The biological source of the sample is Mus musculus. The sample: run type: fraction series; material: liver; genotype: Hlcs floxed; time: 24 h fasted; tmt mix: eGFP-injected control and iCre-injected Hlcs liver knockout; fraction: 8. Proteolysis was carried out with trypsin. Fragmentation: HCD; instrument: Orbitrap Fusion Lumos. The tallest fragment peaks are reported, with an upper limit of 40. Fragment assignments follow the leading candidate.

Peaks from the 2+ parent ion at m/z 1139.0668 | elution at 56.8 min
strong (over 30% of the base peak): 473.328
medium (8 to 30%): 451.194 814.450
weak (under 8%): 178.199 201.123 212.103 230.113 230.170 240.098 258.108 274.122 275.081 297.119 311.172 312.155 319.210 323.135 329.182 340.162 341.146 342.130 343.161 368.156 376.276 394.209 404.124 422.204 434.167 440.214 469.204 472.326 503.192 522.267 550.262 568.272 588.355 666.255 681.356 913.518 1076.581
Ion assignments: internal-TV 201.123 | a2 230.113 | tag ion 230.170 | b2-18 240.098 | b2 258.108 | internal-LC(+57.02) 274.122 | internal-C(+57.02)GG 275.081 | b3-18 297.119 | internal-GATV 329.182 | internal-PED 342.130 | internal-GGEV 343.161 | b4-18 368.156 | y1 376.276 | internal-C(+57.02)GGE 404.124 | b5-18 469.204 | y2 473.328 | b6-18 568.272 | y3 588.355 | y10^2+ 681.356 | y5 814.450 | y6 913.518 | y7 1076.581
Peptide: EQGATVLC(+57.02)GGEVYVPEDPK(+229.16)
Confidence: very likely, 90%
Close rivals: none close
PTMs: carbamidomethylation on C8 and a TMT 6/10/11-plex tag on K19; Precursor mass error: -0.3 ppm; Share of listed intensity explained: 80%; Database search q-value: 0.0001; Protein match: 4-trimethylaminobutyraldehyde dehydrogenase (Aldh9a1, Q9JLJ2); Residues: 348-366; Protein's organism: Mus musculus; Measured neutral mass: 2276.119 Da